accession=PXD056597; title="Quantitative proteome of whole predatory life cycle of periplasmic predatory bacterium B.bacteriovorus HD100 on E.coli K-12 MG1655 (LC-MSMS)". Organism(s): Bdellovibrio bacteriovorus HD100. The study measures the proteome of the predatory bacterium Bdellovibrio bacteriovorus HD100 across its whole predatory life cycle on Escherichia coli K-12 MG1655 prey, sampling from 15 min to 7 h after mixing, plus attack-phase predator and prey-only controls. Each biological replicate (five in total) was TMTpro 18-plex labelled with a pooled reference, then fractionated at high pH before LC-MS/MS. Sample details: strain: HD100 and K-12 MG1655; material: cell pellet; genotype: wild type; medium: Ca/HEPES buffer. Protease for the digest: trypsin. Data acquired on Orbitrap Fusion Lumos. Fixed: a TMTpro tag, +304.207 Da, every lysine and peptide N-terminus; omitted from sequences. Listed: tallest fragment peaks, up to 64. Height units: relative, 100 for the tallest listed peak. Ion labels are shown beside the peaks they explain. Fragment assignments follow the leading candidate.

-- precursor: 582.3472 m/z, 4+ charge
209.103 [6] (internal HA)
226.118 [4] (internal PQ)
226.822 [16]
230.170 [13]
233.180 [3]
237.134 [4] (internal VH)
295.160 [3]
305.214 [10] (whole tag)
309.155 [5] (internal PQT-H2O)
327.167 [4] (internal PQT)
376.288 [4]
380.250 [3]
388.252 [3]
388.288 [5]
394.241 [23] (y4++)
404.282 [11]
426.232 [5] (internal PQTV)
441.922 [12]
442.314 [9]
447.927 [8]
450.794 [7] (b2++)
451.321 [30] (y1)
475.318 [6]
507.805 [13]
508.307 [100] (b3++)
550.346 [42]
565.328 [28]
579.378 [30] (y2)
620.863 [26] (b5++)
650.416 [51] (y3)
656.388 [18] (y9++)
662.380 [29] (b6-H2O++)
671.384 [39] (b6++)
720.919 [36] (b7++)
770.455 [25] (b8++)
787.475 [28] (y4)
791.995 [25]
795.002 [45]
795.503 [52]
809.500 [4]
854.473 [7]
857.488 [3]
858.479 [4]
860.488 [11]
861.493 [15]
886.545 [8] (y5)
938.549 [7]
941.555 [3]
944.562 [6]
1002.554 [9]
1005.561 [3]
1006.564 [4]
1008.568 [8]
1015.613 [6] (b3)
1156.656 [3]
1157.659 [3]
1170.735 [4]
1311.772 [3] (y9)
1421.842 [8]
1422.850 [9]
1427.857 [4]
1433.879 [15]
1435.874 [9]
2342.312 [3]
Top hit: YKDPQTVVHAQK
Probability: 99%
Modifications: only the fixed ones
Precursor error: -1.3 ppm
Share of listed intensity explained: 53%
Protein's organism: Bdellovibrio bacteriovorus
Order taken from the database: Y1-K2, P4-Q5